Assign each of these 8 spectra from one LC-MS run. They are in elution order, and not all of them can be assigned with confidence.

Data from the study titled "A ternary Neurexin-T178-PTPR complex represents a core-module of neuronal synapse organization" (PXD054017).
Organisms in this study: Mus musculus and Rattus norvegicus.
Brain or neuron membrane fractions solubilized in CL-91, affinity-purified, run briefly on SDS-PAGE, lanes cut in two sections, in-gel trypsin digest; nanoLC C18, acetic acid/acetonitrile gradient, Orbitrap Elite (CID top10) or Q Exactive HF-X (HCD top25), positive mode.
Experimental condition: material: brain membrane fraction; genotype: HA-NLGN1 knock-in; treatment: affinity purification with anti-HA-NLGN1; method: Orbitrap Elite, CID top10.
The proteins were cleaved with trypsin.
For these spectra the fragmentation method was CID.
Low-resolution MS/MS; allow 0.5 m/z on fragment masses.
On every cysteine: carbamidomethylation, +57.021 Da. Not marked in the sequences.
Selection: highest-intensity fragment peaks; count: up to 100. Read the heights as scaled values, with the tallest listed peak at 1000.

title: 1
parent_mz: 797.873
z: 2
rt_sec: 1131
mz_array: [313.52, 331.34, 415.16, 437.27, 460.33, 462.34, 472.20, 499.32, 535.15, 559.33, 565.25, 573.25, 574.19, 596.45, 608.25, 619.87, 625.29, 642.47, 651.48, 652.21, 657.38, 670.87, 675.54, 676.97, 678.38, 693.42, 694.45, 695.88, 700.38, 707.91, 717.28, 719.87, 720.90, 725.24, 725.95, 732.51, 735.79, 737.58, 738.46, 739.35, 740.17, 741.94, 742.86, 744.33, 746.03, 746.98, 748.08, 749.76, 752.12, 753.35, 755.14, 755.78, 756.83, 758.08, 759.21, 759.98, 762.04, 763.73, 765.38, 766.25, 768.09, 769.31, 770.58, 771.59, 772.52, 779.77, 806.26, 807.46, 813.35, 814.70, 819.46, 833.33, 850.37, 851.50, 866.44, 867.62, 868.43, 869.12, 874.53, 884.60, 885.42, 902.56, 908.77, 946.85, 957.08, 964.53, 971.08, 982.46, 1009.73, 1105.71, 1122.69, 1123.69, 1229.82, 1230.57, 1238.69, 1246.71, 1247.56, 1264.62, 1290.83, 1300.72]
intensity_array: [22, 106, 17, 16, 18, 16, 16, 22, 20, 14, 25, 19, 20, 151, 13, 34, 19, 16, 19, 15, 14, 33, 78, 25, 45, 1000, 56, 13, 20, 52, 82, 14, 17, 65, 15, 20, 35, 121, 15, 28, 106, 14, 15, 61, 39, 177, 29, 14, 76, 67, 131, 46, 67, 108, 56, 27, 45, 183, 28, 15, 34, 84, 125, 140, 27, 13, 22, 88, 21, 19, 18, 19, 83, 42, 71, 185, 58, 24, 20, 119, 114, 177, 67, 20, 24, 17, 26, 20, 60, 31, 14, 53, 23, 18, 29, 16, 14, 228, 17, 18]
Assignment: GANNN(+0.98)NTTNPPPAPSK
Confidence: 85%
Competing matches: GANN(+0.98)NNTTNPPPAPSK (5%)
The peaks do not settle the modification site.
Explained peaks, assuming the first: y3 = 331.34 | y5 = 499.32 | y6 = 596.45 | y7 = 693.42 | y8 = 807.46 | y10 = 1009.73 | y11 = 1123.69 | y12 = 1238.69 | y12^2 = 619.87 | y13^2 = 676.97 | y15^2 = 769.31 | b9 = 902.56 | b13 = 1264.62 | y7-H2O = 675.54 | y11-H2O = 1105.71 | y7 isotope = 694.45

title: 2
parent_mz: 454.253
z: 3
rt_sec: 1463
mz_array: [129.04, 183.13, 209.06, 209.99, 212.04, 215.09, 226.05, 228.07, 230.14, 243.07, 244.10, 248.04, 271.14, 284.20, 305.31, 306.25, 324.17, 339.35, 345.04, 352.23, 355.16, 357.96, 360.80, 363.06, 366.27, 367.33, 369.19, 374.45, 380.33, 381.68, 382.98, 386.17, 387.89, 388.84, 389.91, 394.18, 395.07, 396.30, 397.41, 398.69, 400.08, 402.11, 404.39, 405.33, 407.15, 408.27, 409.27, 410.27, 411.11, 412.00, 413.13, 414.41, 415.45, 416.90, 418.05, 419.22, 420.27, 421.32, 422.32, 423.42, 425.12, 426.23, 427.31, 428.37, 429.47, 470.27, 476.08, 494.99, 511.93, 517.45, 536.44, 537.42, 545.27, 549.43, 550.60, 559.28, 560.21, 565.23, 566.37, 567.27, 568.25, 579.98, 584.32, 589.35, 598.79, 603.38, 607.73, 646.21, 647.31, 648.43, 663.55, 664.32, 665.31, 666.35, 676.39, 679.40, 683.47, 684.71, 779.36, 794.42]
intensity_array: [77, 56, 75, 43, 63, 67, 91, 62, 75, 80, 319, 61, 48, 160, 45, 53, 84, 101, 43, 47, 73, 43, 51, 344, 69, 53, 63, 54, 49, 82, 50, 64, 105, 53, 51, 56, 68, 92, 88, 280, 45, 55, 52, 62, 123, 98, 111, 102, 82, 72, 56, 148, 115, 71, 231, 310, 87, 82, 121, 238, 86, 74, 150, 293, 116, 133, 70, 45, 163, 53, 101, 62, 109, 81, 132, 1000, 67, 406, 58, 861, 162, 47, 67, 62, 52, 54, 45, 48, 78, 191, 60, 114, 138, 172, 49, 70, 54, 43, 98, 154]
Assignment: E(-18.01)VKPETKPPEPK
Confidence: 75%
Competing matches: EVKPE(-18.01)TKPPEPK (10%); something unlisted (15%)
The peaks do not settle the modification site.
Explained peaks, assuming the first: y2 = 244.10 | y4 = 470.27 | y5 = 567.27 | y5^2 = 284.20 | y7^2 = 398.69 | y9^2 = 511.93 | b5 = 565.23 | b6 = 666.35 | b7 = 794.42 | b10^2 = 559.28 | y3-H2O = 355.16 | y7-NH3 = 779.36 | b4-NH3 = 419.22 | a2 = 183.13 | b4-NH3 isotope = 420.27 | b5 isotope = 566.37 | y5 isotope = 568.25

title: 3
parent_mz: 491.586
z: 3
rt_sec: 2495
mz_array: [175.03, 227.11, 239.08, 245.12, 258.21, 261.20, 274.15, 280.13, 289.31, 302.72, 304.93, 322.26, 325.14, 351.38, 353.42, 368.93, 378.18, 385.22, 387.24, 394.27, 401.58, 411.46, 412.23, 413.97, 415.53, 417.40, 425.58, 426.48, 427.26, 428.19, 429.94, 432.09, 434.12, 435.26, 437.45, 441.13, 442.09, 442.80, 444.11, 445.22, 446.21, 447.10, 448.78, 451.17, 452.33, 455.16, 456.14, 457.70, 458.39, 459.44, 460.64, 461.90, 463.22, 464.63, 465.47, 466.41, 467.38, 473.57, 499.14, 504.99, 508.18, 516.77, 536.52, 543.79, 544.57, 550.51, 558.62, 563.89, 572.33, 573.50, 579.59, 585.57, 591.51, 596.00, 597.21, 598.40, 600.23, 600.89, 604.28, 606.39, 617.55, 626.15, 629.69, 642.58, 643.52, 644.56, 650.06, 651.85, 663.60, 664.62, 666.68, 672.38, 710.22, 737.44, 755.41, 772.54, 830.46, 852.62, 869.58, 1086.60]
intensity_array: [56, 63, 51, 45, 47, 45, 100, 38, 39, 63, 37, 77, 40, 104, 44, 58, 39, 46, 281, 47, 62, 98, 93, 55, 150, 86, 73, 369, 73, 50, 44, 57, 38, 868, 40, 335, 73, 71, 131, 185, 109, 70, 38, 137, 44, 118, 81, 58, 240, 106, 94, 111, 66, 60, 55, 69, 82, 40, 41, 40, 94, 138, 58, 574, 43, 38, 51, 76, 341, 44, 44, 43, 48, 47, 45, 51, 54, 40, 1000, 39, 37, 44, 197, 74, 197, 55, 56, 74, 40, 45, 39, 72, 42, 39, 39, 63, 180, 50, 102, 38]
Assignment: QT(-18.01)TQYPEANALVR
Confidence: 45%
Competing matches: QTT(-18.01)QYPEANALVR (45%); something unlisted (10%)
The peaks do not settle the modification site.
Explained peaks, assuming the first: y1 = 175.03 | y2 = 274.15 | y3 = 387.24 | y4 = 458.39 | y5 = 572.33 | y6 = 643.52 | y7 = 772.54 | y8 = 869.58 | y8^2 = 435.26 | y9^2 = 516.77 | b4 = 441.13 | b5 = 604.28 | b6^2 = 351.38 | b7 = 830.46 | b7^2 = 415.53 | b8^2 = 451.17 | b10 = 1086.60 | b10^2 = 543.79 | y8-H2O^2 = 426.48 | b4 isotope = 442.09 | y5 isotope = 573.50 | y6 isotope = 644.56

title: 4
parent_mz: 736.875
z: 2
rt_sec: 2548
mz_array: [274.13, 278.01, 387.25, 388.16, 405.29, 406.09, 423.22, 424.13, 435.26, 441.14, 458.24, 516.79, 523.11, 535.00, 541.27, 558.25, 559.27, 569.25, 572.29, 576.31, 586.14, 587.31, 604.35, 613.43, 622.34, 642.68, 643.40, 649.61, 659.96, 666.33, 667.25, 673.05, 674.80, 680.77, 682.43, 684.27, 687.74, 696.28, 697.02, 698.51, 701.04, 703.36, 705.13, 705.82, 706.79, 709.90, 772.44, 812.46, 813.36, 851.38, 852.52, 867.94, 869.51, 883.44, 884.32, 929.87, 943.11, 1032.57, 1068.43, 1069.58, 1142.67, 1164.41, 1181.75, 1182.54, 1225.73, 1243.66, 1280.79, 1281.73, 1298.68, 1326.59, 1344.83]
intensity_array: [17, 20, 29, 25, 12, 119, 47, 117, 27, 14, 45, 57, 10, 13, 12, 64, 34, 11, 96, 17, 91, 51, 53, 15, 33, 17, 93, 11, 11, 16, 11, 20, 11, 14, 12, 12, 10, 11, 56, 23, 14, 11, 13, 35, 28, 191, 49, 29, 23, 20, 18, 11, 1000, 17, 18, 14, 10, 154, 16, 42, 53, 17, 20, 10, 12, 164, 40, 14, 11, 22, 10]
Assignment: QTT(-18.01)QYPEANALVR
Confidence: 80%
Competing matches: something unlisted (20%)
Explained peaks: y3 = 387.25 | y4 = 458.24 | y5 = 572.29 | y6 = 643.40 | y7 = 772.44 | y8 = 869.51 | y8^2 = 435.26 | y9 = 1032.57 | y9^2 = 516.79 | y11 = 1243.66 | y11^2 = 622.34 | y12^2 = 673.05 | b5 = 604.35 | y10-H2O = 1142.67 | b4-H2O = 423.22 | b4-NH3 = 424.13 | b5-H2O = 586.14 | b7-H2O = 812.46 | b10-NH3 = 1069.58 | b12-H2O = 1280.79 | b12-H2O isotope = 1281.73

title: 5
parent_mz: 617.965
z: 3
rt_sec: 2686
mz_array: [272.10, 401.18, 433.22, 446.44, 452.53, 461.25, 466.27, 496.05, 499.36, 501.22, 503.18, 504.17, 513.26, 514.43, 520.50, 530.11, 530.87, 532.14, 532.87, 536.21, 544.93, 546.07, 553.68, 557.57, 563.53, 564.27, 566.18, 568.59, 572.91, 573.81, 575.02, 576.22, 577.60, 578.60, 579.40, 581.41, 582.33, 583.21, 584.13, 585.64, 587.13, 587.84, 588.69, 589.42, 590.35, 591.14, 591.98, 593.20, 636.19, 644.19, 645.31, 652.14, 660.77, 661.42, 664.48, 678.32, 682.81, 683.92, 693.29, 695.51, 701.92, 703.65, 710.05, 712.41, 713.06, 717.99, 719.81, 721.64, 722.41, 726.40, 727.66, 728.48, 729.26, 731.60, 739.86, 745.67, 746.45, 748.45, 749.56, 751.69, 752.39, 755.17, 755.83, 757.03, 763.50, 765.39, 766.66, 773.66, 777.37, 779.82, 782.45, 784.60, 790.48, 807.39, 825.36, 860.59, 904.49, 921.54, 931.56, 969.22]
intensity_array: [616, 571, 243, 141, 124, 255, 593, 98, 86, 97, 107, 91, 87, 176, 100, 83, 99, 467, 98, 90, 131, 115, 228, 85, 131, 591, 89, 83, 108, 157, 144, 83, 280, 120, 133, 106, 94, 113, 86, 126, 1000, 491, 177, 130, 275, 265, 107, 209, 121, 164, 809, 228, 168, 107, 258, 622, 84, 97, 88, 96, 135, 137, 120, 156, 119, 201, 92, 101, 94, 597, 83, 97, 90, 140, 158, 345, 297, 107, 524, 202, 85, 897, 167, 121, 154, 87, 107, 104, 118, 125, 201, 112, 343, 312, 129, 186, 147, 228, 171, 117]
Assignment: FEK(+27.99)VITNANENYEPR
Confidence: 50%
Competing matches: (+27.99)-FEKVITNANENYEPR (35%)
The peaks do not settle the modification site.
Explained peaks, assuming the first: y2 = 272.10 | y3 = 401.18 | y4 = 564.27 | y5 = 678.32 | y6 = 807.39 | y7^2 = 461.25 | y11^2 = 660.77 | b3 = 433.22 | b4 = 532.14 | b8 = 931.56 | b8^2 = 466.27 | b10^2 = 587.84 | b12^2 = 726.40 | b5 or b11^2 = 645.31

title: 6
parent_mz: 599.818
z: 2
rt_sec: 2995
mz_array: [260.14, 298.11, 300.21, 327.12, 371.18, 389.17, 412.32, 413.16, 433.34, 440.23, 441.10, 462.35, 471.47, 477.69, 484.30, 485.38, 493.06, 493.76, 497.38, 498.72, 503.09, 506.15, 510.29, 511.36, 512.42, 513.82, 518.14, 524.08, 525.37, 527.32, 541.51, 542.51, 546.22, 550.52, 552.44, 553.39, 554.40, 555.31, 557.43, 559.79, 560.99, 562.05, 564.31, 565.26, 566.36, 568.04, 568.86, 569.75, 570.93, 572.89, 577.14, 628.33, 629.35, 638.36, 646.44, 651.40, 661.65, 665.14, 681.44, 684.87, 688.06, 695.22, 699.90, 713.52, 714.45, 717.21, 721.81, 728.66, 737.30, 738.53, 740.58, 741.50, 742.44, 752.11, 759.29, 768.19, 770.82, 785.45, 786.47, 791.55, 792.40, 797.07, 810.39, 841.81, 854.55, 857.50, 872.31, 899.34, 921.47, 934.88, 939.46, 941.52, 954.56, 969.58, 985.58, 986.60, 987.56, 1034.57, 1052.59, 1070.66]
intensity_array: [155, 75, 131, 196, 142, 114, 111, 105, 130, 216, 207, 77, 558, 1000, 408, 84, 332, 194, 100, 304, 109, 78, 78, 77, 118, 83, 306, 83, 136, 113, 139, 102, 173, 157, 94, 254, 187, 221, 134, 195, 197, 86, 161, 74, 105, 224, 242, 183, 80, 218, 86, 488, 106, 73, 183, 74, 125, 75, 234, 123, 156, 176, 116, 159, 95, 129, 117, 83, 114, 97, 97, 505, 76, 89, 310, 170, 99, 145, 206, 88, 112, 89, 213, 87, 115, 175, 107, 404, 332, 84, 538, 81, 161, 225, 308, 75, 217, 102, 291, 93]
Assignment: QTD(-18.01)LLQEELK
Confidence: 45%
Competing matches: QT(-18.01)DLLQEELK (25%); QTDLLQE(-18.01)ELK (15%); something unlisted (15%)
The peaks do not settle the modification site.
Explained peaks, assuming the first: y2 = 260.14 | y3 = 389.17 | y4 = 518.14 | y5 = 646.44 | y6 = 759.29 | y8 = 969.58 | y9 = 1070.66 | b3 = 327.12 | b4 = 440.23 | b5 = 553.39 | b6 = 681.44 | b7 = 810.39 | b8 = 939.46 | b9 = 1052.59 | y7-H2O = 854.55 | b7-H2O = 792.40 | b8-H2O = 921.47 | b9-H2O = 1034.57

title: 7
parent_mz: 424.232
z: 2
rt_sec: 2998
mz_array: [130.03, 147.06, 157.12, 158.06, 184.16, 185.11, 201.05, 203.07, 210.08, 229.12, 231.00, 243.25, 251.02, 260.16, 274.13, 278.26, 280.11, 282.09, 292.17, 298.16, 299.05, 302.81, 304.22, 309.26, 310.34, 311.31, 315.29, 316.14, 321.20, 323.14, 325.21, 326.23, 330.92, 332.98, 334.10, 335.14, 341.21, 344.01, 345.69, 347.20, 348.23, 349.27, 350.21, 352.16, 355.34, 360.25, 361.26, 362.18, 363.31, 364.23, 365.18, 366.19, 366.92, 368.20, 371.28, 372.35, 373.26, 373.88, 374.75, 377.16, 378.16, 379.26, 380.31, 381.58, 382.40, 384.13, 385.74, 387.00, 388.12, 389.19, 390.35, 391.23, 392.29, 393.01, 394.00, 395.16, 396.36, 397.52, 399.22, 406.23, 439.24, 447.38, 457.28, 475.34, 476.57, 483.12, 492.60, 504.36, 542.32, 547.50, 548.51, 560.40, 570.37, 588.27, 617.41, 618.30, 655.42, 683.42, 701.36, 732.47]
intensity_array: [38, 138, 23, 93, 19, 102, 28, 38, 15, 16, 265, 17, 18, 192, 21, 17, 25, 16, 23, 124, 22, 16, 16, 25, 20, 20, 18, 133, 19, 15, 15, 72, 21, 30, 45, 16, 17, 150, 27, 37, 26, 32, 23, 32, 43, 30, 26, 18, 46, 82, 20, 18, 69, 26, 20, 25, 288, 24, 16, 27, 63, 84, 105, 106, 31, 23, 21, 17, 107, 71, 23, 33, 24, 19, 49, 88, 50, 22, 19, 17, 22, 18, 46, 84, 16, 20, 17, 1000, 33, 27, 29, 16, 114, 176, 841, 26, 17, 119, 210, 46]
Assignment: N(+0.98)DIMLIK
Confidence: 98%
Explained peaks: y1 = 147.06 | y2 = 260.16 | y3 = 373.26 | y4 = 504.36 | y5 = 617.41 | y6 = 732.47 | b2 = 231.00 | b3 = 344.01 | b5 = 588.27 | b6 = 701.36 | b6-H2O = 683.42 | a2 = 203.07 | a3 = 316.14 | y5 isotope = 618.30

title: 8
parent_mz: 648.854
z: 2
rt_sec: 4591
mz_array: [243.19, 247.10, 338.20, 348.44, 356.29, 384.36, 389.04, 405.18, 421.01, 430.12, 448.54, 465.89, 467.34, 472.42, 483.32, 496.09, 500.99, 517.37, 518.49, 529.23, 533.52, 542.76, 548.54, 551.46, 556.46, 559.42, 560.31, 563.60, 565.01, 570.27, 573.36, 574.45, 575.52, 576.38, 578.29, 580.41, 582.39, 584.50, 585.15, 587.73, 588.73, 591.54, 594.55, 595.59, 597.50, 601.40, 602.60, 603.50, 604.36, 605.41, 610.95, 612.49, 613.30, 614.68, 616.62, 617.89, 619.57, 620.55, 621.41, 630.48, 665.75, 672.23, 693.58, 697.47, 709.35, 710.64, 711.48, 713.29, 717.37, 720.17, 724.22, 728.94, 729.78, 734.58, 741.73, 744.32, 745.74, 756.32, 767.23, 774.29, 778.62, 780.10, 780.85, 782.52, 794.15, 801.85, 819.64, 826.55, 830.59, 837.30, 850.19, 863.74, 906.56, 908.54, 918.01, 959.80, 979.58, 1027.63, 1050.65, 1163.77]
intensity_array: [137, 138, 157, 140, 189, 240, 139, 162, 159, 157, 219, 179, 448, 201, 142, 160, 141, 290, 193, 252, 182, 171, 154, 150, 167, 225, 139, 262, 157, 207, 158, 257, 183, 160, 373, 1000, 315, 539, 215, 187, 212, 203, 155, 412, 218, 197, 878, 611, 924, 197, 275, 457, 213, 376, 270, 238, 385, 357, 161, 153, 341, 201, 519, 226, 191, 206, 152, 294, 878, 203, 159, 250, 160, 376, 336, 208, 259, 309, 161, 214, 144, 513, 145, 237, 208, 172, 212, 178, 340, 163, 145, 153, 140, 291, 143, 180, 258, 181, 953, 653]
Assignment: ELIE(-18.01)IISGAAALD
Confidence: 75%
Competing matches: E(-18.01)LIEIISGAAALD (15%); something unlisted (10%)
The peaks do not settle the modification site.
Explained peaks, assuming the first: y2 = 247.10 | y6 = 517.37 | y7 = 604.36 | y8 = 717.37 | y9 = 830.59 | b2 = 243.19 | b3 = 356.29 | b4 = 467.34 | b5 = 580.41 | b6 = 693.58 | b9 = 908.54 | b10 = 979.58 | b11 = 1050.65 | b12 = 1163.77 | b3-H2O = 338.20 | y7 isotope = 605.41